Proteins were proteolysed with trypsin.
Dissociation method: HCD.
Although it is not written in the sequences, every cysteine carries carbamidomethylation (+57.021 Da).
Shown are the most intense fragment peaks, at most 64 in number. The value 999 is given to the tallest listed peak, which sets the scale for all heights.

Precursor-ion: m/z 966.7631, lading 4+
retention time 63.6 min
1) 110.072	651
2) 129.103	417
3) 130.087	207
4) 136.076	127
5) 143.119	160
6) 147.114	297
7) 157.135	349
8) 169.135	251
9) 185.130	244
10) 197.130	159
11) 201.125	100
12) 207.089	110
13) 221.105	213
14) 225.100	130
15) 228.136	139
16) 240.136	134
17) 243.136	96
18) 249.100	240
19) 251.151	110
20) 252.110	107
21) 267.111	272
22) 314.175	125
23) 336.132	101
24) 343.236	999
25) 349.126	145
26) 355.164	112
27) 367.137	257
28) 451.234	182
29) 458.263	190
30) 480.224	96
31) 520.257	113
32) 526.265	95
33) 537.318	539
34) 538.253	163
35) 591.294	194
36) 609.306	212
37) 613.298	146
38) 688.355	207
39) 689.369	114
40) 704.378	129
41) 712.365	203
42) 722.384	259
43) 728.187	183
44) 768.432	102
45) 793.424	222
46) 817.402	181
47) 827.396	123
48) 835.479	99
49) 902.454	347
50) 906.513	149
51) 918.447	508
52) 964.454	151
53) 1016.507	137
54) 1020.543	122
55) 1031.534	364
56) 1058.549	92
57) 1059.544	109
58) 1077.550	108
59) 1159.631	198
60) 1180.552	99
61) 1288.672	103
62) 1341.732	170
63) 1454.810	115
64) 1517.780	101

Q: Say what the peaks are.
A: 147.114: y1 | 343.236: y3 | 458.263: y4 | 688.355: y6 | 817.402: y7 | 918.447: y8 | 1031.534: y9 | 1159.631: y10 | 1288.672: y11 | 185.130: b2 | 314.175: b3 | 451.234: b4 | 609.306: b6 | 722.384: b7 | 793.424: b8 | 906.513: b9 | 1020.543: b10 | 129.103: y1-H2O | 130.087: y1-NH3 | 520.257: b5-H2O | 591.294: b6-H2O | 704.378: b7-H2O | 157.135: a2 | 169.135: internal PV-CO | 197.130: internal PV | 201.125: internal SI | 207.089: internal HS-H2O | 225.100: internal HS | 228.136: internal IN | 243.136: internal LE | 249.100: internal EH-H2O | 252.110: internal NH | 267.111: internal EH | 110.072: immonium H | 136.076: immonium Y

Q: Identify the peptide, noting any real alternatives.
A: ALEHSALAINHKLNLMYIDSIDLEKITETEDPVK
Conf.: 0.99

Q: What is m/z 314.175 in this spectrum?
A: The peak at m/z 314.175 is the ion b3, which here means the first 3 residues (ALE), charge 1+.

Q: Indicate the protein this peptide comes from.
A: CTP synthase 2 (CTPS2, Q9NRF8), residues 320 to 353.

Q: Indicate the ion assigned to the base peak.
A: You are looking at y3 at m/z 343.236, which corresponds to the last 3 residues (PVK), charge 1+.

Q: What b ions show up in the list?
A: b2, b3, b4, b6, b7, b8, b9 and b10.